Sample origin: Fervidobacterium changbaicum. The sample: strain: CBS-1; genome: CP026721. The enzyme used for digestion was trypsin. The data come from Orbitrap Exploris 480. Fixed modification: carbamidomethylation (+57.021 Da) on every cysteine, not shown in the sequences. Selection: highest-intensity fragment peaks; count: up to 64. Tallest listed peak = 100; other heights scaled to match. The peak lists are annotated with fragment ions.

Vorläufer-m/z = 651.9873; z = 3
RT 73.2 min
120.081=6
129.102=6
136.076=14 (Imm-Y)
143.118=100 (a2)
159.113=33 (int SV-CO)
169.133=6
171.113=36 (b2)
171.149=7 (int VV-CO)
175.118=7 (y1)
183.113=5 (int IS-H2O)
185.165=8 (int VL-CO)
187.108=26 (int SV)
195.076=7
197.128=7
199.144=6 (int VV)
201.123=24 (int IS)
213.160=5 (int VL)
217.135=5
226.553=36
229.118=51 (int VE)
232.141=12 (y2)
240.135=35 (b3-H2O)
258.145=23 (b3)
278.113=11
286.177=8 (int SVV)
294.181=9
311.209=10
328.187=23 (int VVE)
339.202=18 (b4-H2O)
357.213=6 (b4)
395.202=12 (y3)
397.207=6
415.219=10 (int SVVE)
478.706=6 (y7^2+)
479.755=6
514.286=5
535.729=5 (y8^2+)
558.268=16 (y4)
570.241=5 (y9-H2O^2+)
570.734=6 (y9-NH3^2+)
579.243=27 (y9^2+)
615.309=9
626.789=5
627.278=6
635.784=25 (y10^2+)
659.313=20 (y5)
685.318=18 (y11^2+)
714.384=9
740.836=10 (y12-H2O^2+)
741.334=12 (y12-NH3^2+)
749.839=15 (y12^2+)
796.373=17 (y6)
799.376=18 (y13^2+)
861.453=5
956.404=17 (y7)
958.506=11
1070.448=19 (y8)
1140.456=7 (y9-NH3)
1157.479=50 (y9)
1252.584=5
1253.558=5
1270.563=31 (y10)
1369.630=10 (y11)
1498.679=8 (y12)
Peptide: GISVVEVLSNCHTYYGR - near certain, 99%
Chemical formula: C85H132N24O27S; Share of listed intensity explained: 83%; Cleavages seen: 15 of 16; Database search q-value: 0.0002; Neutral mass: 1952.940 Da; Order not fixed by the main ion series: G1-I2